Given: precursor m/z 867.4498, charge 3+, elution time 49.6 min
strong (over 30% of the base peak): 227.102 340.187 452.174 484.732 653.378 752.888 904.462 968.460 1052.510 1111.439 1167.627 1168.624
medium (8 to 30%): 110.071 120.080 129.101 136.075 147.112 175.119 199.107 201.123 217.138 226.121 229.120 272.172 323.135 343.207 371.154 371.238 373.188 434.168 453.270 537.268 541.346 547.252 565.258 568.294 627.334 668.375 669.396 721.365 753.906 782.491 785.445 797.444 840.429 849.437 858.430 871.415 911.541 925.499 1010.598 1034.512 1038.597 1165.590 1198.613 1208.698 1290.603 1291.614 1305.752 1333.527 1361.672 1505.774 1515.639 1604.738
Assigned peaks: 175.119 [y1], 272.172 [y2], 371.238 [y3], 541.346 [y5], 653.378 [y12++], 782.491 [y7], 1010.598 [y9], 1208.698 [y11], 1305.752 [y12]
Candidate: AIPPNTSNAAENDPPTVELQGLVPR
ID confidence: 90%
Lower-ranked matches: none
PTMs: none
Formula: C112H182N32O39
Mass error: +1.3 ppm
Intensity explained: 14%
Bonds covered: 8 of 24
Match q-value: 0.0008
From protein: Coagulation factor XIII A chain (F13A1, P12260)
Order taken from the database: A1-D13, P15-T16, V17-E18, L19-Q20, G21-L22

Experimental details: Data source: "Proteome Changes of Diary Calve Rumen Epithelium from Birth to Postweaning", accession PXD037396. The sample comes from Bos taurus. Sample conditions: strain: Holstein; material: rumen epithelium. Cleaved with trypsin. Which instrument and fragmentation? Q Exactive HF and HCD.